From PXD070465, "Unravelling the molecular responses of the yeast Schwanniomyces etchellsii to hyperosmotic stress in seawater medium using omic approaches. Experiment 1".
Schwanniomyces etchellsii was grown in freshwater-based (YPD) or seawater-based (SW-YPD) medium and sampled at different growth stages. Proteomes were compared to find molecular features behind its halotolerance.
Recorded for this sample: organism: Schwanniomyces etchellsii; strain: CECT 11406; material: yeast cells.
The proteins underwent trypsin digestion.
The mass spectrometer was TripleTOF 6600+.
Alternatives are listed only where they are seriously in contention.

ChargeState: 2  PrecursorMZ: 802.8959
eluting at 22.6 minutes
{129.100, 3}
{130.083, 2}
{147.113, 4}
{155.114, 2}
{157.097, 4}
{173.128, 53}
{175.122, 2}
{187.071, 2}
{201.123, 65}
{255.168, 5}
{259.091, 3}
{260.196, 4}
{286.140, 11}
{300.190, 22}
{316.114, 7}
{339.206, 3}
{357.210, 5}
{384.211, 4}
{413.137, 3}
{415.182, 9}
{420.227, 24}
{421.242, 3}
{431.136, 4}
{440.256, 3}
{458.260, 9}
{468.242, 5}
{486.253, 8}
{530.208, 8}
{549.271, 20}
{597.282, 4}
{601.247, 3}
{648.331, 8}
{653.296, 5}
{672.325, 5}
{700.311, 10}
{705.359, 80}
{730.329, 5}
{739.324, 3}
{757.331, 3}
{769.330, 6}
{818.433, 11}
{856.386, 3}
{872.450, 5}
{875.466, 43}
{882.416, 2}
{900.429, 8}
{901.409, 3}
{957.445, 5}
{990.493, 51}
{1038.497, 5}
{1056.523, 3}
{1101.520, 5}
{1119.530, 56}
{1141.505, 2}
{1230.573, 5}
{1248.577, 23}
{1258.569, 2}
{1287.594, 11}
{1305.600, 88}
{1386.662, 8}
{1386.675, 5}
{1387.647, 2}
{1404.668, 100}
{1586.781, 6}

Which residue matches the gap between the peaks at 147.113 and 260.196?
The gap is 113.083, which matches leucine or isoleucine (L/I), residue mass 113.084.

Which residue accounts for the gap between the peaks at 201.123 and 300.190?
They sit 99.067 apart, and that matches valine (V) (residue mass 99.068).

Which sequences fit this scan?
- SIVGEEDGLGVEC[+57.0215]LK [99%]

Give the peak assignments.
147.113 = y1; 260.196 = y2; 420.227 = y3; 549.271 = y4; 648.331 = y5; 705.359 = y6; 818.433 = y7; 875.466 = y8; 990.493 = y9; 1119.530 = y10; 1248.577 = y11; 1305.600 = y12; 653.296 = y12++; 1404.668 = y13; 201.123 = b2; 300.190 = b3; 357.210 = b4; 486.253 = b5; 730.329 = b7; 900.429 = b9; 957.445 = b10; 1056.523 = b11; 129.100 = y1-H2O; 1101.520 = y10-H2O; 1230.573 = y11-H2O; 1287.594 = y12-H2O; 1386.662 = y13-H2O; 1387.647 = y13-NH3; 339.206 = b4-H2O; 468.242 = b5-H2O; 597.282 = b6-H2O; 769.330 = b8-H2O; 882.416 = b9-H2O; 1038.497 = b11-H2O; 173.128 = a2; 458.260 = a5; 157.097 = int(VG); 187.071 = int(GE); 259.091 = int(EE); 286.140 = int(VGE); 316.114 = int(GEE); 415.182 = int(VGEE)

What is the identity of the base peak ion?
That peak, m/z 1404.668, is y13: the last 13 residues (VGEEDGLGVECLK), charge 1+.